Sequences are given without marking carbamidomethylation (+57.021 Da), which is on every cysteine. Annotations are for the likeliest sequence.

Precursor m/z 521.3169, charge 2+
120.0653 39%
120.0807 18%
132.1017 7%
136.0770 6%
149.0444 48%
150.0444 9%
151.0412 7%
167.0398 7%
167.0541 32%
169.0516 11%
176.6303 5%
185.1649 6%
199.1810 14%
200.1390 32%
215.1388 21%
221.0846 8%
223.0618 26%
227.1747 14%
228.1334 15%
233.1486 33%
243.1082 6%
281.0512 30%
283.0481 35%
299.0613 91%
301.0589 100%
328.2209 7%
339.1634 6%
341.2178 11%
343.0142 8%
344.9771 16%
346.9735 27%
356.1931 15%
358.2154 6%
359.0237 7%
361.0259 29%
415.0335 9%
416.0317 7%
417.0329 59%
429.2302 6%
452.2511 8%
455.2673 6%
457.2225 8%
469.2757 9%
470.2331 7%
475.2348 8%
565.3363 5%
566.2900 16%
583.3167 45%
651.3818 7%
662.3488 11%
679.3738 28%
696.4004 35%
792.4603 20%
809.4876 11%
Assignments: y(1) (120.0653); y(2) (233.1486); b(2) (228.1334); b(3) (356.1931); b(4) (470.2331); b(5) (583.3167); b(6) (696.4004); b(7) (809.4876); y(2)-H2O (215.1388); y(3)-H2O (328.2209); b(3)-NH3 (339.1634); b(5)-NH3 (566.2900); b(6)-NH3 (679.3738); b(7)-NH3 (792.4603); a(2) (200.1390); int(NLL) (341.2178); int(LQNL) (469.2757)
Leading candidate: NLQNLLILT 99%
Chemical formula: C47H84N12O14 | Calculated mass: 1040.6230 Da | Explained intensity: 33% | Specificity: one end was not made by the enzyme

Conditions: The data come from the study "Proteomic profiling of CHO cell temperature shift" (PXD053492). The sample was taken from Cricetulus griseus. Conditions of this sample: strain: CHO-K1 (monoclonal antibody producing); material: cells; medium: SFM-II; treatment: temperature shift to 31 °C. Proteins were cut into peptides with trypsin. These are HCD spectra acquired on Orbitrap Eclipse.